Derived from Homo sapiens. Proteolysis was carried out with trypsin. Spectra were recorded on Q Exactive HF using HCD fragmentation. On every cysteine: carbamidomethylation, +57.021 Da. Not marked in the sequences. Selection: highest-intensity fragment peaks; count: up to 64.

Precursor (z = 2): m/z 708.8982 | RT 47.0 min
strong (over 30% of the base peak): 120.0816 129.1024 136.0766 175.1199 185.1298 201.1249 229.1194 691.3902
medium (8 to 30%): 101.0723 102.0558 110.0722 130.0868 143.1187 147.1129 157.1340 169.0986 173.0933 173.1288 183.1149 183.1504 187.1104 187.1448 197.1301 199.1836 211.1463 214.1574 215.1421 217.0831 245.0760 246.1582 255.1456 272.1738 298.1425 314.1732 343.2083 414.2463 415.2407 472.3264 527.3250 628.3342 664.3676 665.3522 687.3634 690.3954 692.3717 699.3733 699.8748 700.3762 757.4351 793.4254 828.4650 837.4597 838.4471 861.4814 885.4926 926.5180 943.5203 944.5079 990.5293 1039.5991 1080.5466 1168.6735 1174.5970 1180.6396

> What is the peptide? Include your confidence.
IAELEM[Oxidation]Q[Deamidated]LLLAR
Confidence: 0.95

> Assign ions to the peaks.
y1: 175.1199
y2: 246.1582
y4: 472.3264
y7: 861.4814
y8: 990.5293
b2: 185.1298
b3: 314.1732
a2: 157.1340
precursor-NH3 2+: 700.3762
imm E: 102.0558